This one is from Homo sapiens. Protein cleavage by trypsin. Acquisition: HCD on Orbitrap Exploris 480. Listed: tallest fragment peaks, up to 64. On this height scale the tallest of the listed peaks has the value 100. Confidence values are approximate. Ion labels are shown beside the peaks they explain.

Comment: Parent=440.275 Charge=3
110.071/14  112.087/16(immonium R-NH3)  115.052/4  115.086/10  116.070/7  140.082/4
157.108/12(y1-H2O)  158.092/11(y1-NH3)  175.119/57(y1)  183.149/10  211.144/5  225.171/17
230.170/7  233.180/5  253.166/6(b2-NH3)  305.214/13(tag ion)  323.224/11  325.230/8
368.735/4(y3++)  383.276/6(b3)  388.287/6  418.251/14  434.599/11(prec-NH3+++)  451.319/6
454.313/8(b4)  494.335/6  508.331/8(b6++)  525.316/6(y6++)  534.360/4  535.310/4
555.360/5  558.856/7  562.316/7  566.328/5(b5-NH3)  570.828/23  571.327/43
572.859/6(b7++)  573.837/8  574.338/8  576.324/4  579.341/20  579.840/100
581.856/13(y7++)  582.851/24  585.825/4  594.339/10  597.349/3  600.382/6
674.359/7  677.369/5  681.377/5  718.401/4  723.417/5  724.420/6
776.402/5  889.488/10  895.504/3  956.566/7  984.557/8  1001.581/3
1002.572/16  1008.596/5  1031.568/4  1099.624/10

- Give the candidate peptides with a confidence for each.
  RLLAEK(+304.21)ER, 0.99

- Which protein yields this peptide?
  Prelamin-A/C (LMNA, P02545), residues 336 to 343.

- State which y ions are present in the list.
  y1, y3, y6 and y7.

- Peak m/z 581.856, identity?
  For m/z 581.856, the assignment is y7++: the last 7 residues (LLAEKER), charge 2+.

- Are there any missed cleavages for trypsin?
  2, namely after R1 and K6.